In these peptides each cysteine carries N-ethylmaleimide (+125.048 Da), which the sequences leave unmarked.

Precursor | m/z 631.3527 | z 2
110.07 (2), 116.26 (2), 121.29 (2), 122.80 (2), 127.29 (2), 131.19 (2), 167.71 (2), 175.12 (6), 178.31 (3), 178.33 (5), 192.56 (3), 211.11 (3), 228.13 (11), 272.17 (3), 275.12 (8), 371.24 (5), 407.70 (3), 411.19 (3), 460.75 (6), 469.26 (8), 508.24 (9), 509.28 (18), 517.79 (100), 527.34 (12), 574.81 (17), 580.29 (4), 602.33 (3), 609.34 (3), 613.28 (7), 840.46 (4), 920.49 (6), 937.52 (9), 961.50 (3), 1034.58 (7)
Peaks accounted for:
mz,ion
175.12,y1
211.11,b2-NH3
228.13,b2
371.24,y3
411.19,int(PPTD)
460.75,y8-NH3++
469.26,y8++
508.24,int(PPPTD)
509.28,y9-NH3++
517.79,y9++
527.34,y4
574.81,y10++
602.33,b6-H2O
840.46,y7
920.49,y8-NH3
937.52,y8
1034.58,y9
Hits:
  INPPPTDRPVR - almost certain
Modified residues: none

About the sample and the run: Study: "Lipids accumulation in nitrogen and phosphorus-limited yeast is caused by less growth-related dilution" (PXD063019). The study covers Yarrowia lipolytica and Rhodotorula toruloides. Proteins were subjected to digestion with trypsin. Peptides were fragmented with HCD.